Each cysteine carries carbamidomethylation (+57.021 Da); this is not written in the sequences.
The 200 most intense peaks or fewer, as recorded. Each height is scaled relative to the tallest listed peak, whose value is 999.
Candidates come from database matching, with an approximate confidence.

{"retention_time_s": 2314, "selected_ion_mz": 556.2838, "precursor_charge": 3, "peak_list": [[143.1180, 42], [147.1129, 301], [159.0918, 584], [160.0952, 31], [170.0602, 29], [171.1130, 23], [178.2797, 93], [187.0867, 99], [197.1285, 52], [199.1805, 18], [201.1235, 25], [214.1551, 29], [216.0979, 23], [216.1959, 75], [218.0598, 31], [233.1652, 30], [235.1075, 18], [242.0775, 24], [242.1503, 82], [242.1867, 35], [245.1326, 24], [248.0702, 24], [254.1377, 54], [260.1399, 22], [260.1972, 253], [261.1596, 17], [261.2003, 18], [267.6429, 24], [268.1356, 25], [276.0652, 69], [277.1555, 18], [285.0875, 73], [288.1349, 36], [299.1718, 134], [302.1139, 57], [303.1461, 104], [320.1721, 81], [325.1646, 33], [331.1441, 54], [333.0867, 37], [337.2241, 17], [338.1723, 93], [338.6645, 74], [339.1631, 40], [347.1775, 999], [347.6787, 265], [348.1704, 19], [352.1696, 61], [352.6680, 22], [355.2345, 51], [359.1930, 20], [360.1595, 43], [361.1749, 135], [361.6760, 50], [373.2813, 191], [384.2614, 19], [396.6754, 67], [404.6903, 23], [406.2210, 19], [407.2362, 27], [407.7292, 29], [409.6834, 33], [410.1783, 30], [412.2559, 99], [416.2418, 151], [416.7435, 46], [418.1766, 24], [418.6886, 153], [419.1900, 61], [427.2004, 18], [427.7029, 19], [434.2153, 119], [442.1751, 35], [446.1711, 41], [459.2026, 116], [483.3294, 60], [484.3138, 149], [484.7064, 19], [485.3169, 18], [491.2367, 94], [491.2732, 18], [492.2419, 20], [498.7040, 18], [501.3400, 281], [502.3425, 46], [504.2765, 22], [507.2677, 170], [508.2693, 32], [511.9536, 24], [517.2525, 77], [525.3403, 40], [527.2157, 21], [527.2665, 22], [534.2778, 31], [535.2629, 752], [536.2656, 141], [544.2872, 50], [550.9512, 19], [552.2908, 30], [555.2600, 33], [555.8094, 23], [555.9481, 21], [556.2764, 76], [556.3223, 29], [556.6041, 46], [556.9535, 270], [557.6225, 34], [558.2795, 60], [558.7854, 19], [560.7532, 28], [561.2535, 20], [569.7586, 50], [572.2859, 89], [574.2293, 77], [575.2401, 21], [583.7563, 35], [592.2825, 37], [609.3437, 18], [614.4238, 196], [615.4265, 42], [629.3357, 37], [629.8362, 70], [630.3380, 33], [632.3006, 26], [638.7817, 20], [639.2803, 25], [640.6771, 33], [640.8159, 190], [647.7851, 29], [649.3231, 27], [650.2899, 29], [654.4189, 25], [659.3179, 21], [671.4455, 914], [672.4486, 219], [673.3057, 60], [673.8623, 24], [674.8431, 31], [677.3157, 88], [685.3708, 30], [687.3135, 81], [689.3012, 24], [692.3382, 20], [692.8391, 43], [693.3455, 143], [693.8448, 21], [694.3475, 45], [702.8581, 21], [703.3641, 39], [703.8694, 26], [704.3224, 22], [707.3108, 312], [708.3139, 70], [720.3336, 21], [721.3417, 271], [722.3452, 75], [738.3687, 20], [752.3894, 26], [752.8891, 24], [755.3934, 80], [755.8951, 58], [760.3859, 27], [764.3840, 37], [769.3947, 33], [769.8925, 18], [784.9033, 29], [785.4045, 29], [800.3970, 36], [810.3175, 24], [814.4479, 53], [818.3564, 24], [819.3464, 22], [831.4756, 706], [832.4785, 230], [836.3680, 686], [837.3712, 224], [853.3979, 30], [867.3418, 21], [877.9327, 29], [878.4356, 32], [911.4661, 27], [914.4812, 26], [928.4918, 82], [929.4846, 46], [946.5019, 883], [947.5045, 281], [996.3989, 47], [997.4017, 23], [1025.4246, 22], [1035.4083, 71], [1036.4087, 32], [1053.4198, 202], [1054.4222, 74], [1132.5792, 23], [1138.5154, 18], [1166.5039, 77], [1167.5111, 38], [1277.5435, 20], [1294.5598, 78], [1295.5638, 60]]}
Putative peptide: YRNTWDCGLQILK (near certain, 99%)
Mods: only the fixed ones | Formula: C74H115N21O21S | Mass error: -0.1 ppm | Intensity explained: 67% | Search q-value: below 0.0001 | Observed mass: 1665.830 Da
Peak identities:
y1+: 147.1129
y2+: 260.1972
y3+: 373.2813
y4+: 501.3400
y5+: 614.4238
y6+: 671.4455
y7+: 831.4756
y7++: 416.2418
y8+: 946.5019
y9+: 1132.5792
y12++: 752.3894
b2+: 320.1721
b3+: 434.2153
b4+: 535.2629
b4++: 268.1356
b5+: 721.3417
b5++: 361.1749
b6+: 836.3680
b6++: 418.6886
b7+: 996.3989
b7++: 498.7040
b8+: 1053.4198
b8++: 527.2157
b9+: 1166.5039
b9++: 583.7563
b10+: 1294.5598
b10++: 647.7851
b11++: 704.3224
y2-H2O+: 242.1867
y4-H2O+: 483.3294
y4-NH3+: 484.3138
y6-NH3+: 654.4189
y7-NH3+: 814.4479
y7-NH3++: 407.7292
y8-H2O+: 928.4918
y9-NH3++: 558.2795
b2-NH3+: 303.1461
b4-H2O+: 517.2525
b5-H2O++: 352.1696
b6-H2O+: 818.3564
b6-NH3+: 819.3464
b6-H2O++: 409.6834
b6-NH3++: 410.1783
b8-H2O+: 1035.4083
b9-NH3++: 575.2401
b10-NH3+: 1277.5435
b10-H2O++: 638.7817
a3+: 406.2210
a4+: 507.2677
a5+: 693.3455
a8+: 1025.4246
a9+: 1138.5154
int(GL-CO): 143.1180
int(GL): 171.1130
int(LQ-CO): 214.1551
int(NT): 216.0979
int(CG): 218.0598
int(LQ): 242.1503
int(DC-CO): 248.0702
int(TW-CO): 260.1399
int(DC): 276.0652
int(TW): 288.1349
int(GLQ): 299.1718
int(WD): 302.1139
int(CGL): 331.1441
int(DCG): 333.0867
int(LQI): 355.2345
int(GLQI): 412.2559
int(DCGL): 446.1711
int(CGLQ): 459.2026
W immonium: 159.0918
W immonium iso1: 160.0952
y2+ iso1: 261.2003
b5-H2O++ iso1: 352.6680
b5++ iso1: 361.6760
y7++ iso1: 416.7435
b6++ iso1: 419.1900
y4-NH3+ iso1: 485.3169
y4+ iso1: 502.3425
a4+ iso1: 508.2693
b4+ iso1: 536.2656
y9-NH3++ iso1: 558.7854
y5+ iso1: 615.4265
b10-H2O++ iso1: 639.2803
y6+ iso1: 672.4486
a5+ iso1: 694.3475
b5+ iso1: 722.3452
y12++ iso1: 752.8891
y7+ iso1: 832.4785
b6+ iso1: 837.3712
y8+ iso1: 947.5045
b7+ iso1: 997.4017
b8-H2O+ iso1: 1036.4087
b8+ iso1: 1054.4222
b9+ iso1: 1167.5111
b10+ iso1: 1295.5638

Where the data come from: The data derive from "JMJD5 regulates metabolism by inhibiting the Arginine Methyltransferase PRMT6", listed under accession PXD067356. Organisms in this study: Homo sapiens and Mus musculus. The sample: genotype: JMJD5 wild type. The digest was prepared with trypsin. Instrument used: Orbitrap Fusion Lumos. Fragmentation used: HCD.